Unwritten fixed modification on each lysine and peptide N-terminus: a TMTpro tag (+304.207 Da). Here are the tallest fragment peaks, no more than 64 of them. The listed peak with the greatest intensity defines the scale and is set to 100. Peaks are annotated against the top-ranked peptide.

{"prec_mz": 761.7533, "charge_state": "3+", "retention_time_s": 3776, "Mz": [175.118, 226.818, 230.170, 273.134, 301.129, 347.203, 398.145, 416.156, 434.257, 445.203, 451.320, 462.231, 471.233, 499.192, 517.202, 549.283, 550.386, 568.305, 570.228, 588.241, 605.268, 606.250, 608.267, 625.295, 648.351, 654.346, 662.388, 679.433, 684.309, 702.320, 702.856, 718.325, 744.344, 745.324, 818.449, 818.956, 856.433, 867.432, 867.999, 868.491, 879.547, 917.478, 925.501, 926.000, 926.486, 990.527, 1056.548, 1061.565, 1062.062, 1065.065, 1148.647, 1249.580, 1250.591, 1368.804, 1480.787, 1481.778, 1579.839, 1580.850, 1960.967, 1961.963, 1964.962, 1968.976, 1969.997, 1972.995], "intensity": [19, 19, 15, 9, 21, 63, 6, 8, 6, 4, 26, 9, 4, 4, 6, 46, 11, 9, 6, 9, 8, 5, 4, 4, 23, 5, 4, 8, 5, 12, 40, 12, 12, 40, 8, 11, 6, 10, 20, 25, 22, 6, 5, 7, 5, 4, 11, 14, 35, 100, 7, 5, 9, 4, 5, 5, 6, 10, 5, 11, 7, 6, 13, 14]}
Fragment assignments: 451.320: y1+ +K; 550.386: y2+ +V; 679.433: y3+ +E; 879.547: y5+ +TV; 1148.647: y8+ +PGD; 818.449: y12++; 925.501: y14++ +DV; 434.257: b1+ +Q[+0.9840]; 549.283: b2+ +D; 648.351: b3+ +V; 568.305: b7++; 702.856: b10++ +PGD; 867.432: b13++ +TVE; 818.956: y12++ isotope; 926.000: y14++ isotope
Candidate: Q[+0.9840]DVPSFRPGDTVEVK (confident)
Mass error: -1.0 ppm | Explained intensity: 27% | Bond coverage: 8 of 14 | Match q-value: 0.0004 | Neutral mass: 2282.238 Da

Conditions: Digested with trypsin. MS/MS acquired on Orbitrap Fusion Lumos.